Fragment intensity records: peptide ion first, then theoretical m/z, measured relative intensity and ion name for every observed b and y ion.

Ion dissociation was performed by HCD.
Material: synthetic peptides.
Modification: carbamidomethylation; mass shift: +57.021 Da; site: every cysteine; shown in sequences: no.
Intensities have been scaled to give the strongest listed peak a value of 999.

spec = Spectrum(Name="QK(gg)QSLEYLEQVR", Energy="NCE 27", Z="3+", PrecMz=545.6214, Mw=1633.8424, mass_to_charge=[175.119, 274.187, 322.690, 371.204, 402.246, 404.222, 414.714, 496.246, 499.262, 531.289, 586.294, 644.373, 699.378, 807.436, 828.421, 936.479, 991.484], int=[130, 60, 80, 40, 250, 90, 70, 80, 40, 999, 40, 649, 100, 609, 290, 250, 170], annotation=["y1", "y2", "y5++", "b2", "y3", "y6++", "b6++", "b7++", "b3", "y4", "b4", "y5", "b5", "y6", "b6", "y7", "b7"])

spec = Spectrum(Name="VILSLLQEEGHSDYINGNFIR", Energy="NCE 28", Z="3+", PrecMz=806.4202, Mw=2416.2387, mass_to_charge=[175.119, 213.160, 326.244, 413.276, 526.360, 606.336, 668.326, 696.836, 720.379, 761.358, 825.879, 833.463, 889.908, 946.450, 996.526, 1002.992, 1046.508, 1103.050, 1111.553, 1159.592, 1198.585], int=[133, 633, 133, 133, 33, 100, 33, 33, 300, 100, 100, 67, 200, 633, 133, 233, 733, 999, 33, 100, 133], annotation=["y1", "b2", "b3", "b4", "b5", "y5", "y11++", "y12++", "y6", "y13++", "y14++", "y7", "y15++", "y16++", "y8", "y17++", "y18++", "y19++", "y9", "y20++", "y10"])

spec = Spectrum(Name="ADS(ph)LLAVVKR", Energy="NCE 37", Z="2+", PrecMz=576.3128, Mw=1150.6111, mass_to_charge=[175.119, 187.071, 286.698, 303.214, 343.240, 354.070, 402.282, 501.351, 572.388, 685.472, 798.556], int=[230, 60, 30, 70, 60, 70, 210, 300, 999, 719, 130], annotation=["y1", "b2", "y5++", "y2", "y6++", "b3", "y3", "y4", "y5", "y6", "y7"])

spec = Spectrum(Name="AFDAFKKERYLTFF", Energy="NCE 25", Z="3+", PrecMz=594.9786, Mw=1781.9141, mass_to_charge=[166.086, 219.113, 313.155, 334.140, 405.177, 414.202, 616.345, 628.825, 685.367, 689.880, 725.398, 735.891, 782.912, 809.425, 856.446, 1103.588], int=[626, 135, 220, 68, 17, 17, 34, 17, 102, 68, 152, 593, 847, 999, 152, 17], annotation=["y1", "b2", "y2", "b3", "b4", "y3", "y9++", "b10++", "b11++", "y10++", "y11++", "b12++", "y12++", "b13++", "y13++", "y8"])

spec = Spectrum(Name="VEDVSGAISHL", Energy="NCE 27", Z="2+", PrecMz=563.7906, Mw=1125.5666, mass_to_charge=[229.118, 269.161, 344.145, 356.193, 443.214, 469.277, 514.256, 530.246, 540.314, 597.336, 658.304, 684.367, 783.436, 898.463, 1027.505], int=[569, 140, 669, 210, 90, 100, 20, 50, 60, 340, 20, 979, 220, 999, 200], annotation=["b2", "y2", "b3", "y3", "b4", "y4", "y10++", "b5", "y5", "y6", "b7", "y7", "y8", "y9", "y10"])

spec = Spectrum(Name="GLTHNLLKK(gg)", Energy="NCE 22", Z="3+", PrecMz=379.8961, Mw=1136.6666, mass_to_charge=[171.113, 261.156, 272.160, 389.251, 409.219, 433.764, 484.288, 502.335, 523.262, 540.830, 615.419, 636.346, 729.462, 749.430, 877.525], int=[375, 94, 31, 125, 31, 219, 999, 62, 94, 874, 62, 125, 187, 125, 62], annotation=["b2", "y1", "b3", "y2", "b4", "y6++", "y7++", "y3", "b5", "y8++", "y4", "b6", "y5", "b7", "b8"])

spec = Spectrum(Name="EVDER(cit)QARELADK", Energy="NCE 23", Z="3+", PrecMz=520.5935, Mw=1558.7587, mass_to_charge=[147.113, 229.118, 262.140, 333.177, 366.206, 401.725, 446.261, 465.754, 544.296, 575.304, 608.818, 649.820, 666.331, 715.865], int=[70, 90, 30, 40, 100, 220, 20, 470, 350, 30, 230, 40, 999, 40], annotation=["y1", "b2", "y2", "y3", "y6++", "y7++", "y4", "y8++", "y9++", "y5", "y10++", "b11++", "y11++", "y12++"])

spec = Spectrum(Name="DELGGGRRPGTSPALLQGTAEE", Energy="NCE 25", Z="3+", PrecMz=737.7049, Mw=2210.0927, mass_to_charge=[148.060, 245.077, 277.103, 348.140, 449.188, 506.209, 592.294, 676.339, 732.881, 747.352, 789.423, 853.453, 881.963, 927.477, 932.487, 968.006, 984.019, 1032.527], int=[358, 60, 268, 134, 30, 104, 60, 149, 701, 45, 939, 910, 253, 60, 641, 999, 60, 462], annotation=["y1", "b2", "y2", "y3", "y4", "y5", "b12++", "b14++", "b15++", "y7", "b16++", "b17++", "b18++", "y19++", "b19++", "b20++", "y20++", "b21++"])

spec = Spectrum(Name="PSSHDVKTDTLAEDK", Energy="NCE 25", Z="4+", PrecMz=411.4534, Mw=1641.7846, mass_to_charge=[147.113, 185.092, 205.095, 231.613, 262.140, 262.609, 288.155, 323.154, 356.837, 391.182, 394.531, 409.183, 418.210, 426.714, 457.897, 461.225, 462.219, 484.228, 510.764, 515.918, 524.210, 534.751, 560.298, 575.304, 591.293, 617.812, 623.278, 626.812, 676.351, 751.373, 852.421, 892.426], int=[100, 10, 70, 90, 320, 60, 50, 110, 130, 160, 30, 20, 40, 50, 30, 10, 999, 110, 20, 120, 80, 450, 30, 160, 90, 40, 140, 40, 70, 20, 20, 20], annotation=["y1", "b2", "b4++", "y4++", "y2", "b5++", "y5++", "b9+++", "b10+++", "y3", "b11+++", "b4", "b12+++", "b8++", "y12+++", "b13+++", "y4", "b9++", "y9++", "y14+++", "b5", "b10++", "y10++", "y5", "b11++", "y11++", "b6", "b12++", "y6", "b7", "b8", "y8"])

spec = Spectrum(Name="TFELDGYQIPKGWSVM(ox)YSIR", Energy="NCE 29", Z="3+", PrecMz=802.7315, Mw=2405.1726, mass_to_charge=[175.119, 249.123, 288.203, 375.235, 378.166, 491.250, 538.298, 606.277, 621.819, 670.345, 685.334, 726.887, 784.402, 790.916, 871.434, 872.448, 900.959, 958.472, 1015.014, 1016.480, 1057.514, 1067.504, 1079.536, 1114.535, 1242.630, 1339.683, 1452.767], int=[106, 999, 32, 42, 606, 53, 74, 74, 106, 744, 106, 181, 106, 106, 170, 159, 468, 680, 510, 32, 64, 42, 829, 244, 32, 733, 64], annotation=["y1", "b2", "y2", "y3", "b3", "b4", "y4", "b5", "y10++", "y11++", "y5", "y12++", "y6", "y13++", "y7", "y14++", "y15++", "y16++", "y17++", "b17++", "y8", "b9", "y18++", "y9", "y10", "y11", "y12"])

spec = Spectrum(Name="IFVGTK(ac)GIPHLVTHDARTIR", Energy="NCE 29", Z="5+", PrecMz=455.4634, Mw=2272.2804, mass_to_charge=[175.119, 261.160, 308.698, 360.228, 366.212, 389.251, 417.250, 434.741, 440.249, 472.600, 485.265, 510.295, 529.302, 534.799, 586.004, 591.341, 616.389, 619.687, 638.694, 659.871, 671.717, 700.397, 708.397, 764.939, 793.450, 878.502], int=[70, 210, 779, 10, 20, 10, 10, 20, 150, 460, 90, 10, 80, 290, 180, 420, 40, 30, 120, 140, 10, 60, 999, 30, 210, 60], annotation=["y1", "b2", "y5++", "b3", "y6++", "y3", "b4", "y7++", "y11+++", "y12+++", "y8++", "y13+++", "y14+++", "y9++", "y15+++", "y10++", "y5", "y16+++", "y17+++", "y11++", "y18+++", "b19+++", "y12++", "y13++", "y14++", "y15++"])

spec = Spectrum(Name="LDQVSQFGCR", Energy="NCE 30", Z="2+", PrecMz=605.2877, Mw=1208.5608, mass_to_charge=[175.119, 229.118, 335.150, 357.177, 392.171, 456.245, 491.232, 539.240, 543.277, 667.298, 754.330, 853.398, 981.457, 1096.484], int=[50, 110, 30, 380, 160, 60, 30, 240, 10, 150, 999, 390, 120, 130], annotation=["y1", "b2", "y2", "b3", "y3", "b4", "y8++", "y4", "b5", "y5", "y6", "y7", "y8", "y9"])

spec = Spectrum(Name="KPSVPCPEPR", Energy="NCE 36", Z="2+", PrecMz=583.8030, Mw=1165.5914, mass_to_charge=[175.119, 226.155, 272.172, 313.187, 378.179, 412.255, 498.267, 658.298, 669.339, 755.350, 854.419, 895.434, 941.451, 1038.504], int=[110, 150, 450, 10, 70, 70, 110, 40, 20, 999, 100, 40, 300, 490], annotation=["y1", "b2", "y2", "b3", "y6++", "b4", "y4", "y5", "b6", "y6", "y7", "b8", "y8", "y9"])